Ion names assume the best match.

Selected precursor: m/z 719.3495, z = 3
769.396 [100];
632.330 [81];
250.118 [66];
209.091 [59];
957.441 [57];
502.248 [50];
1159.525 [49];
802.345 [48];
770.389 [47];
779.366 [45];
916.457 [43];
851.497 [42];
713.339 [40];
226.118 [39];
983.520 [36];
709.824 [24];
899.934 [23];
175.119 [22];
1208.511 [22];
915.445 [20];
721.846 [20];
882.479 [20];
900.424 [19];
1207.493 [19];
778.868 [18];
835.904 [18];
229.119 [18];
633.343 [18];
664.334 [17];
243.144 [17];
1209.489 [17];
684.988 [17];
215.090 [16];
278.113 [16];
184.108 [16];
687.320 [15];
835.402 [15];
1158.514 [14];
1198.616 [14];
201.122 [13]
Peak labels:
ion	m/z
y1	175.12
b2-NH3	226.12
b2	243.14
y5	632.33
y11^2+	664.33
p-H2O^3+	713.34
y12^2+	721.85
y6	769.40
y13^2+	778.87
y14^2+	835.40
y14^2+ 13C	835.90
y7	882.48
y15^2+	899.93
y16^2+	957.44
y8	983.52
y10	1198.62
Putative peptide: NKDELNDENTTLHSQIER, 0.90
PTMs: none
Error: +5.8 ppm
Share of listed intensity explained: 43%
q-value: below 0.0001
Observed mass: 2155.027 Da

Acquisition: The sample was taken from Nasonia vitripennis. For digestion, trypsin was used. These spectra were measured on Q Exactive HF.